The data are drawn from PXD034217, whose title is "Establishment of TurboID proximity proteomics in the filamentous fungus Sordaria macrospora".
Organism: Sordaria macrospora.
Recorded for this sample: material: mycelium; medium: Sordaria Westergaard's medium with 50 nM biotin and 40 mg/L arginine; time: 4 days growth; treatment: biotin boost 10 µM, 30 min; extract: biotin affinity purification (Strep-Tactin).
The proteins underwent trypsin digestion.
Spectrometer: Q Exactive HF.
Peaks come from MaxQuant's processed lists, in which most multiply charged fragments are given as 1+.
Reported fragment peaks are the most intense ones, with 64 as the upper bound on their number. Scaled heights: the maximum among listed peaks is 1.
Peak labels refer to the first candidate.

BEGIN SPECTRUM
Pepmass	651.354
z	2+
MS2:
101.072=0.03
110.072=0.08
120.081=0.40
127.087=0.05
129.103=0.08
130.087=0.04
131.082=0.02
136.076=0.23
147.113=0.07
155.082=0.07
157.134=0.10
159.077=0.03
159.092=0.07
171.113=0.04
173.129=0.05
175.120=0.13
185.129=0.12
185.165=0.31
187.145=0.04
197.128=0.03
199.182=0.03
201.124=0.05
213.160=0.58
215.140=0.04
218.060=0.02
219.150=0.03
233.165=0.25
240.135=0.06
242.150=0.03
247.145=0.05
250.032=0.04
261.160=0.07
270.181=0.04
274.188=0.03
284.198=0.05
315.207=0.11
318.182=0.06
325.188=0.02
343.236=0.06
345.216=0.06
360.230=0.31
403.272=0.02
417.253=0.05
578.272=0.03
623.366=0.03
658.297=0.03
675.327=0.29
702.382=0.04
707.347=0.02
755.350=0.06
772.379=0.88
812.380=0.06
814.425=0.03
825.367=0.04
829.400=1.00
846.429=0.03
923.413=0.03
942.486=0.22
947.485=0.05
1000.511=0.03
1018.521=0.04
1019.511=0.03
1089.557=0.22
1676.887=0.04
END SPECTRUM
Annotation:
y1 175.120
y5 578.272
y6 675.327
y7 772.379
y8 829.400
y9 942.486
y10 1089.557
b2 213.160
b3 360.230
y6-17 658.297
y7-17 755.350
y8-17 812.380
a2 185.165
int GP-28 127.087
int SA-28 131.082
int GP 155.082
int SA 159.077
int IG 171.113
int VF-28 219.150
int FI-28 233.165
int VF 247.145
int FI 261.160
int FIG 318.182
int VFIG 417.253
F immonium 120.081
First choice: IVFIGPPGSAM(cam)R
Assignment confidence: likely, 70%
Next best: none in contention